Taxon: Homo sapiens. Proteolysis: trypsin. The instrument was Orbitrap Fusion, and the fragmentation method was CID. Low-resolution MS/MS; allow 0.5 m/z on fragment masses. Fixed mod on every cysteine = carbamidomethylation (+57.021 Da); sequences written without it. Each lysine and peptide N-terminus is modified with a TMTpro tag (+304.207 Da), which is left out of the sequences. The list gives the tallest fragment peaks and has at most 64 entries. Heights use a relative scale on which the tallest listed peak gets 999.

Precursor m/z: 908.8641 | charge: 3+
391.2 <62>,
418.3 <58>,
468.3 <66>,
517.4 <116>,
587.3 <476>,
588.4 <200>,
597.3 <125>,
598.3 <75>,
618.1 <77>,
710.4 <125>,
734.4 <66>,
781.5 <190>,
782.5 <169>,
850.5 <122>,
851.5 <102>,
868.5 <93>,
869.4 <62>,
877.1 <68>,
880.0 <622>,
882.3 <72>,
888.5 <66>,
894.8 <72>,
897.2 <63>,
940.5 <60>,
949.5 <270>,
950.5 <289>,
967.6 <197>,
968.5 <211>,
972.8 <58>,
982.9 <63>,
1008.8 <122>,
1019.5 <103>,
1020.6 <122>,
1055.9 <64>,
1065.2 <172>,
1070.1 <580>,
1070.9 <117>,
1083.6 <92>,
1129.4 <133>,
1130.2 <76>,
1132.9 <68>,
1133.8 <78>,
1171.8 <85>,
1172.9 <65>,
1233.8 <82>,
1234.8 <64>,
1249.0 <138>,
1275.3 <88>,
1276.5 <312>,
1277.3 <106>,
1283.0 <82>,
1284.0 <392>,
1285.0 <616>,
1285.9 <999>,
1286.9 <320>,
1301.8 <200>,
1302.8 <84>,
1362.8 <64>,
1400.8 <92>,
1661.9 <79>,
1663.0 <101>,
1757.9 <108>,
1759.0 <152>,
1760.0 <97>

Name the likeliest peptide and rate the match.
YEIASVPVSLQTLKPVTDR
Est. probability: 99%

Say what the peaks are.
  1070.1 b14++
  587.3 y5
  950.5 b6-NH3
  949.5 b6-H2O
  588.4 y5 M+1
  967.6 b6
  781.5 b4 or y11++
  1129.4 y18++
  710.4 b3
  597.3 b2
  850.5 b5-H2O
  1757.9 y13
  1019.5 y6
  868.5 b5
  1233.8 y8
  1132.9 y7
  468.3 b1
  1234.8 y8 M+1
  869.4 b5 M+1
  391.2 y3
  972.8 y15++

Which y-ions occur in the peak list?
y3, y5, y6, y7, y8, y13, y15 and y18.

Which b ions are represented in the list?
b1, b2, b3, b5, b6 and b14.

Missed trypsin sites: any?
Missed sites: 0.

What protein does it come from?
WD repeat-containing protein WRAP73 (WRAP73, Q9P2S5), residues 308 to 326.